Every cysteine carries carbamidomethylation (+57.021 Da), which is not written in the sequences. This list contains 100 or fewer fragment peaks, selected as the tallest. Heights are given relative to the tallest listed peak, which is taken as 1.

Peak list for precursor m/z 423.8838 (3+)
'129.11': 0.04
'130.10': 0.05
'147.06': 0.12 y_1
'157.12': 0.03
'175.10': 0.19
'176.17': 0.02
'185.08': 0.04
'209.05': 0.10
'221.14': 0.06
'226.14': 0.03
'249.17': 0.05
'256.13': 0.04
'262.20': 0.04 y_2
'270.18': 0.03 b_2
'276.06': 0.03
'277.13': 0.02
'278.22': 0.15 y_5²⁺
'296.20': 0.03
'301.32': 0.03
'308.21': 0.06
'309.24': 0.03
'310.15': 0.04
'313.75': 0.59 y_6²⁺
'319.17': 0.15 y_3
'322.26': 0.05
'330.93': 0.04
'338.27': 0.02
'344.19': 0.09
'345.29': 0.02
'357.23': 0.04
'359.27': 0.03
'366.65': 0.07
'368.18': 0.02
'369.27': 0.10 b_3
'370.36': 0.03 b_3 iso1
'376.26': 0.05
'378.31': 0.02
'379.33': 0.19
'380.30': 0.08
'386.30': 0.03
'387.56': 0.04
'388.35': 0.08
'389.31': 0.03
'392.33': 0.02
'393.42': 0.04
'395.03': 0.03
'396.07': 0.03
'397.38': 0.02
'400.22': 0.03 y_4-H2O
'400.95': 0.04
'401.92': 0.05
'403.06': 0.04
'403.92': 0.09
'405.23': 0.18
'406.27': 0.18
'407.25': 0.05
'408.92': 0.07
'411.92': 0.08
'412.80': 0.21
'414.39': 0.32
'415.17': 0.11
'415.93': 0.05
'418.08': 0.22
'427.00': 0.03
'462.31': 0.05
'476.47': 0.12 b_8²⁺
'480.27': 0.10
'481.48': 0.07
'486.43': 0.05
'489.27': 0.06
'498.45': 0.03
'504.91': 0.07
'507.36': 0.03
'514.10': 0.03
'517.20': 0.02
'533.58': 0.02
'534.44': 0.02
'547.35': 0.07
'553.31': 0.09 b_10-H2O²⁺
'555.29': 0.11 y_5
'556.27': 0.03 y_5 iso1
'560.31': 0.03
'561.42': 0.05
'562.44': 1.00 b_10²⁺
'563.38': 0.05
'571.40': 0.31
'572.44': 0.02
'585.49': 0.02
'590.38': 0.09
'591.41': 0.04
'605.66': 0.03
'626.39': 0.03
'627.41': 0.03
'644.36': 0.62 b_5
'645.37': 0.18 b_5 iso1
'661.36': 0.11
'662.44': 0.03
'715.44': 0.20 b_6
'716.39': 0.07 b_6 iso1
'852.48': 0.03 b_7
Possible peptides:
  RIVCDAHVGDK, firm, 99%
Elemental formula: C52H88N18O17S
Calculated monoisotopic mass: 1268.6296 Da
Error: +0.0 ppm
Matched intensity: 42%
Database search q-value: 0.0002
Precursor neutral mass: 1268.630 Da

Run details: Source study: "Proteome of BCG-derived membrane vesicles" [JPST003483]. The sample derives from Mycobacterium tuberculosis variant bovis BCG. Conditions of this sample: strain: BCG; material: membrane vesicles; extract: SDS-PAGE in-gel tryptic digest. enzyme=trypsin. Instrument of acquisition: LTQ Orbitrap Velos Pro. Fragment masses are of low resolution, good to about 0.5 m/z.